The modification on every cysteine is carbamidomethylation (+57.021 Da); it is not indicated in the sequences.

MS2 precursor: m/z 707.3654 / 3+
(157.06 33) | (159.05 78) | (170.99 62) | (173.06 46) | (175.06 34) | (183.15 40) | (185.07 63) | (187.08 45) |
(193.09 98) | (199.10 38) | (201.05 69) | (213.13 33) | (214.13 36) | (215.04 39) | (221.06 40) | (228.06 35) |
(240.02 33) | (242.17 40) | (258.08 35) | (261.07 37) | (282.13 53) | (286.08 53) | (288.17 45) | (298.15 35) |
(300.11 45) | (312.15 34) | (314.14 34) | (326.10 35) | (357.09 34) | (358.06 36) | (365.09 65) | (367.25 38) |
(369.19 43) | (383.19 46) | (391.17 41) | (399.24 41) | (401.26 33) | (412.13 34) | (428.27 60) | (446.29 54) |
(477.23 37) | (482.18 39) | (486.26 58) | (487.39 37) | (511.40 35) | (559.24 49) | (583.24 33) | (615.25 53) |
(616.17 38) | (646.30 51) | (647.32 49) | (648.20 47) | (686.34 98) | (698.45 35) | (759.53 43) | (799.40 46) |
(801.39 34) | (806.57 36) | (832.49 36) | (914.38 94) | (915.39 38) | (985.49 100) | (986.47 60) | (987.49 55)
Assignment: no peptide assigned
Precursor neutral mass: 2119.074 Da

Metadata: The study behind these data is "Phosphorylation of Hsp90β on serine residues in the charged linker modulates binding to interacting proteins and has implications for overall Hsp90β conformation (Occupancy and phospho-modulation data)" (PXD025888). This sample is of Homo sapiens origin. The peptides were measured on Orbitrap Fusion. Fragment tolerance: 0.5 m/z.